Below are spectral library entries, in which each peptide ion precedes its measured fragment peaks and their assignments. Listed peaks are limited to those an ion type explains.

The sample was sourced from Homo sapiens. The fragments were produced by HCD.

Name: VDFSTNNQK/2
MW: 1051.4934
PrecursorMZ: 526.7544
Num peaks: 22
120.081 999 immonium F
129.103 316 y1-H2O
130.087 135 y1-NH3
147.113 221 y1
187.108 394 a2
207.113 74 internal-FS-CO
215.103 465 b2
235.108 172 internal-FS
257.161 35 y2-H2O
258.146 121 y2-NH3
275.172 32 y2
372.190 35 y3-NH3
389.216 138 y3
503.258 143 y4
517.754 124 parent-H2O²⁺
604.306 285 y5
674.309 41 y6-NH3
691.338 529 y6
838.408 424 y7
935.426 31 y8-H2O
936.407 45 y8-NH3
953.433 342 y8
Match confidence: confident, 99%